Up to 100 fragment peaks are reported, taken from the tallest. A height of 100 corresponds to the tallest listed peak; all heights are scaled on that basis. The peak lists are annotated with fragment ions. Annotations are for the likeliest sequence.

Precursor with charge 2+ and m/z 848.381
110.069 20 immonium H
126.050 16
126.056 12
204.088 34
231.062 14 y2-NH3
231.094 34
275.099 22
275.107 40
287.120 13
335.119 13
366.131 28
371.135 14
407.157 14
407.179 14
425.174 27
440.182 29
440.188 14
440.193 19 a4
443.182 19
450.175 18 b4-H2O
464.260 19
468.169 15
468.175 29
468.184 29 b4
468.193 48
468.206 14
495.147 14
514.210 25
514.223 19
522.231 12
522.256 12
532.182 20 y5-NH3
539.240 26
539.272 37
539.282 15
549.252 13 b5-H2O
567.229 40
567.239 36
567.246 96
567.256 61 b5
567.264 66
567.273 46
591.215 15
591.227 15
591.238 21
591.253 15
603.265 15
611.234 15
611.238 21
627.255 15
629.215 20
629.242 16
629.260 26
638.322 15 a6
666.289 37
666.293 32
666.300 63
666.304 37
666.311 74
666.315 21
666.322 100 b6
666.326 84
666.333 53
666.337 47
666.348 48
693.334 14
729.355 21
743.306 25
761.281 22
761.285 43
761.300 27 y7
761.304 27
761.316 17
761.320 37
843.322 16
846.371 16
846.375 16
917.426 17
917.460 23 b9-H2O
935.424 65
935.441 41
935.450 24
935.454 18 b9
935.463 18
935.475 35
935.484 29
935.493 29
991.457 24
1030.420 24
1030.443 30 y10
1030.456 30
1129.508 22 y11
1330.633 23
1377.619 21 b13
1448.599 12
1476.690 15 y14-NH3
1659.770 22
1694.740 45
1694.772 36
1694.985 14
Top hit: SDQHVVPTAPDTEADN - 0.90
Modified residues: none; Calculated mass: 1694.7384 Da; Share of listed intensity explained: 17%; Observed mass: 1694.747 Da; Order not fixed by the main ion series: S1-H4, P7-A9, P10-E13, A14-N16

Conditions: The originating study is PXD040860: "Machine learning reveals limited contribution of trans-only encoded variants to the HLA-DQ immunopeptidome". Sample organism: Homo sapiens. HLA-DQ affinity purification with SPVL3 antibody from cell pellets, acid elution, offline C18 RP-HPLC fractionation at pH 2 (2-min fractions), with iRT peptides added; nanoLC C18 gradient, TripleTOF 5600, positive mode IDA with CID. Sample details: run type: fraction series; strain: IHW09031; material: HLA-homozygous B lymphoblastoid cells; medium: RPMI with 15% fetal bovine serum and sodium pyruvate; extract: HLA-DQ-bound peptides (SPVL3 antibody affinity eluate); fraction: RP-HPLC fraction 16. No protease was used to prepare these peptides. Instrument = TripleTOF 5600.